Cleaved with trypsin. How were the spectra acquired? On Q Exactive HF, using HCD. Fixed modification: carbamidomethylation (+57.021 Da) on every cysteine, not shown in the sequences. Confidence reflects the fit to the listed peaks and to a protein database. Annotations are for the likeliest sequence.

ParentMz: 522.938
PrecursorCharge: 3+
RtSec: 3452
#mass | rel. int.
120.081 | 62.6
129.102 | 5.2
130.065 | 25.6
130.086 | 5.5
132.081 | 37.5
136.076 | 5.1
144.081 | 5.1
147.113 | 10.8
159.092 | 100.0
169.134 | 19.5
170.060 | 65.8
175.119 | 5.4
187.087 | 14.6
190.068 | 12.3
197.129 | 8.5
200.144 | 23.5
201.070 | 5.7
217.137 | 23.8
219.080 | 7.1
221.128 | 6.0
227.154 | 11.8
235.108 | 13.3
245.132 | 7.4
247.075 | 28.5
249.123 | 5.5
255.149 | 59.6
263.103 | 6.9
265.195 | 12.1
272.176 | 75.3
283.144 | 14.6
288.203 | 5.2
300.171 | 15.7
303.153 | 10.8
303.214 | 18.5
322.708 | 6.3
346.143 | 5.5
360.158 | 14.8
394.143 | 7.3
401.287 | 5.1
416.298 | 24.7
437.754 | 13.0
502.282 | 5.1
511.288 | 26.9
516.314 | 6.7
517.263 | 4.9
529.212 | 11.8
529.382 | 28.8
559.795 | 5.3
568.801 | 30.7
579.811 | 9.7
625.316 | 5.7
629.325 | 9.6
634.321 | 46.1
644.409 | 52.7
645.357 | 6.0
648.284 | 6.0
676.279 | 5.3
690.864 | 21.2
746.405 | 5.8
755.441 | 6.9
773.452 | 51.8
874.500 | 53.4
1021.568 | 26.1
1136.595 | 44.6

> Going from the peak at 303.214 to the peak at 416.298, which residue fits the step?
The separation is 113.084, consistent with leucine or isoleucine (L/I) at residue mass 113.084.

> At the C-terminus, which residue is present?
The residue is lysine (K).

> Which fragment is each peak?
y1 = 147.113, y2 = 303.214, y3 = 416.298, y4 = 529.382, y4(2+) = 265.195, y5 = 644.409, y5(2+) = 322.708, y6 = 773.452, y7 = 874.500, y7(2+) = 437.754, y8 = 1021.568, y8(2+) = 511.288, y9 = 1136.595, y9(2+) = 568.801, y10(2+) = 634.321, y11(2+) = 690.864, b2 = 300.171, y1-18 = 129.102, y1-17 = 130.086, y6-18 = 755.441, y8-18(2+) = 502.282, y9-18(2+) = 559.795, y10-18(2+) = 625.316, a2 = 272.176, p-17(3+) = 517.263, int(LM-28) = 217.137, int(MD-28) = 219.080, int(FT-28) = 221.128, int(DF-28) = 235.108, int(LM) = 245.132, int(MD) = 247.075, int(FT) = 249.123, int(DF) = 263.103, int(LMD) = 360.158, int(MDF) = 394.143, immonium F = 120.081, immonium W = 159.092

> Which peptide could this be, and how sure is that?
WLMDFTEDLIRK
Confidence in the match: secure

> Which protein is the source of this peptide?
Lysine--tRNA ligase (lysS, Q0KCG3), residues 294 to 305.

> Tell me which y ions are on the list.
y1, y2, y3, y4, y5, y6, y7, y8, y9, y10 and y11.